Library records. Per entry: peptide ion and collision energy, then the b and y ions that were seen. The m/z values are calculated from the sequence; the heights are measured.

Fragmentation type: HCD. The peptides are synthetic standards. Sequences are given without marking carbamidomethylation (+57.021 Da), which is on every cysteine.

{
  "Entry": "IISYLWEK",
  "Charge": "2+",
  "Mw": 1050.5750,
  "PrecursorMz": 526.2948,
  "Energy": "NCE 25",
  "moz": [825.4141, 227.1754, 938.4982, 462.2347, 738.3821, 575.3188, 314.2074, 276.1554, 469.7527, 147.1128, 477.2708, 413.2107, 590.3548, 905.4767, 369.6947, 776.4341],
  "intensity": [100, 32, 11, 5, 5, 4, 3, 2, 1, 1, 1, 1, 1, 1, 1, 1],
  "ann": ["y6", "b2", "y7", "y3", "y5", "y4", "b3", "y2", "y7 2+", "y1", "b4", "y6 2+", "b5", "b7", "y5 2+", "b6"]
}

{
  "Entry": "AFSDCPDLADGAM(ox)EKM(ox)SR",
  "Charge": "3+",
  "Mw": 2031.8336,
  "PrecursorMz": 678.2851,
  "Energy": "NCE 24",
  "moz": [678.3001, 907.8713, 726.8265, 219.1128, 806.8419, 864.3553, 581.2025, 528.7261, 306.1448, 564.2446, 421.1718, 620.7867, 471.2126, 941.4179, 1056.4448],
  "intensity": [100, 28, 28, 8, 8, 6, 4, 3, 3, 3, 2, 2, 1, 1, 1],
  "ann": ["y12 2+", "y16 2+", "y13 2+", "b2", "y14 2+", "y15 2+", "b5", "y9 2+", "b3", "y10 2+", "b4", "y11 2+", "y8 2+", "y8", "y9"]
}

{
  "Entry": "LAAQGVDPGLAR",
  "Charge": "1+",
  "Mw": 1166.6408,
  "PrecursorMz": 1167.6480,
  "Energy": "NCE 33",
  "moz": [513.3143, 175.1190, 246.1561, 655.3409, 185.1284, 441.2456, 809.4152, 540.3140, 384.2242, 416.2616, 922.4993, 784.4312, 359.2401, 628.3413, 256.1656, 912.4897, 1054.5640, 993.5364, 983.5269],
  "intensity": [100, 5, 1, 1, 1, 1, 1, 1, 1, 1, 1, 1, 1, 1, 1, 1, 1, 1, 1],
  "ann": ["y5", "y1", "y2", "b7", "b2", "b5", "b9", "b6", "b4", "y4", "b10", "y8", "y3", "y6", "b3", "y9", "y11", "b11", "y10"]
}

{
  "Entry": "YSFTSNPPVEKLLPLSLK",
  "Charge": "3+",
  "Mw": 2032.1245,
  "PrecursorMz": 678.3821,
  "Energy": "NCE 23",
  "moz": [892.0219, 818.4876, 667.4263, 767.9638, 251.1026, 935.5378, 724.4478, 557.3657, 499.2187, 700.2937, 398.1711, 670.4498, 618.8999, 586.2507, 783.5339, 456.3181, 738.8903, 1333.8453, 911.6288, 1236.7926, 520.8394, 260.1969, 147.1128, 347.2289, 1040.6714, 993.4677],
  "intensity": [100, 70, 65, 58, 42, 40, 24, 13, 9, 5, 4, 3, 3, 2, 2, 1, 1, 1, 1, 1, 1, 1, 1, 1, 1, 1],
  "ann": ["y16 2+", "y15 2+", "y12 2+", "y14 2+", "b2", "y17 2+", "y13 2+", "y5", "b4", "b6", "b3", "y6", "y11 2+", "b5", "y7", "y8 2+", "b13 2+", "y12", "y8", "y11", "y9 2+", "y2", "y1", "y3", "y9", "b9"]
}

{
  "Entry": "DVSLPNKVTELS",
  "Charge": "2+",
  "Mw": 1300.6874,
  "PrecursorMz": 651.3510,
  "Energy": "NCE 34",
  "moz": [302.1347, 215.1026, 887.4833, 219.1339, 1083.5681, 444.2453, 853.4778, 106.0499, 954.5255, 1087.5994, 676.3876, 415.2187, 477.7664, 790.4305, 1000.5673, 449.2242, 348.1765, 500.7873, 427.2425, 542.2877, 626.3144, 548.2926, 512.2715, 598.8297],
  "intensity": [100, 98, 77, 50, 50, 29, 21, 19, 13, 9, 8, 8, 6, 5, 4, 3, 2, 2, 2, 2, 2, 1, 1, 1],
  "ann": ["b3", "b2", "y8", "y2", "b10", "y8 2+", "b8", "y1", "b9", "y10", "y6", "b4", "b9 2+", "y7", "y9", "y4", "y3", "y9 2+", "b8 2+", "b10 2+", "b6", "y5", "b5", "b11 2+"]
}

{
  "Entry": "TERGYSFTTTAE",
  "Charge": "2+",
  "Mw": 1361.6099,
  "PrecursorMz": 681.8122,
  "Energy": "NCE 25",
  "moz": [219.0975, 148.0604, 841.3839, 1043.4792, 1144.5270, 942.4316, 320.1452, 522.2406, 522.2433, 608.2856, 421.1929, 421.1956, 1215.5641, 471.7194, 572.7671, 607.2834, 694.3155, 387.1987, 1132.5270, 231.0975, 444.2201, 669.3090],
  "intensity": [100, 69, 64, 54, 52, 51, 42, 35, 35, 31, 30, 30, 24, 22, 18, 17, 12, 7, 6, 6, 4, 3],
  "ann": ["y2", "y1", "b7", "b9", "b10", "b8", "y3", "y5", "b9 2+", "b11 2+", "y4", "b7 2+", "b11", "b8 2+", "b10 2+", "b5", "b6", "b3", "y10", "b2", "b4", "y6"]
}

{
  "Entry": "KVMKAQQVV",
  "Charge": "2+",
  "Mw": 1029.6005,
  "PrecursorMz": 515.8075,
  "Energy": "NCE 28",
  "moz": [457.2680, 803.4444, 902.5128, 814.4604, 359.2112, 407.7338, 217.1547, 228.1707, 672.4039, 913.5288, 487.3061, 558.3432, 118.0863, 343.7045, 345.2133, 544.3090, 473.2718, 279.6752],
  "intensity": [100, 69, 42, 41, 33, 30, 30, 17, 13, 11, 11, 9, 9, 7, 6, 4, 3, 1],
  "ann": ["b8 2+", "y7", "y8", "b7", "b3", "b7 2+", "y2", "b2", "y6", "b8", "b4", "b5", "y1", "b6 2+", "y3", "y5", "y4", "b5 2+"]
}

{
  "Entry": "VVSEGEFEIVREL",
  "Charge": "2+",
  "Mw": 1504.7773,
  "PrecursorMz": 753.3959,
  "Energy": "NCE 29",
  "moz": [1307.6478, 199.1441, 1091.5731, 417.2456, 905.5091, 516.3140, 758.4407, 629.3981, 286.1761, 1220.6157, 1034.5516, 601.2828, 415.2187, 1406.7162, 654.3275, 877.3938, 472.2402, 1245.6473, 261.1445, 990.4778, 453.2582, 132.1019, 748.3512, 1089.5463, 703.8618, 687.8486, 623.3273, 610.8115, 546.2902],
  "intensity": [100, 97, 58, 51, 48, 41, 32, 32, 22, 18, 14, 5, 5, 5, 3, 3, 3, 2, 2, 2, 2, 2, 1, 1, 1, 1, 1, 1, 1],
  "ann": ["y11", "b2", "y9", "y3", "y7", "y4", "y6", "y5", "b3", "y10", "y8", "b6", "b4", "y12", "y11 2+", "b8", "b5", "b11", "y2", "b9", "y7 2+", "y1", "b7", "b10", "y12 2+", "b12 2+", "b11 2+", "y10 2+", "y9 2+"]
}

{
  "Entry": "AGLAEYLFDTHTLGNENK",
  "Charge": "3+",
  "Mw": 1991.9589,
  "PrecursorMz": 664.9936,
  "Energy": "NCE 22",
  "moz": [876.4154, 840.8969, 776.3755, 242.1499, 694.8439, 638.3018, 313.1870, 442.2296, 507.2542, 961.4681, 718.3770, 564.7676, 866.9125, 605.2930, 261.1557, 775.3945, 912.4534, 932.9574, 561.2627, 147.1128, 129.0659],
  "intensity": [100, 81, 77, 39, 39, 32, 22, 13, 11, 11, 9, 9, 8, 8, 6, 6, 5, 5, 3, 3, 2],
  "ann": ["y15 2+", "y14 2+", "y13 2+", "b3", "y12 2+", "y11 2+", "b4", "b5", "y9 2+", "y17 2+", "b7", "y10 2+", "b16 2+", "b6", "y2", "y7", "y8", "y16 2+", "y5", "y1", "b2"]
}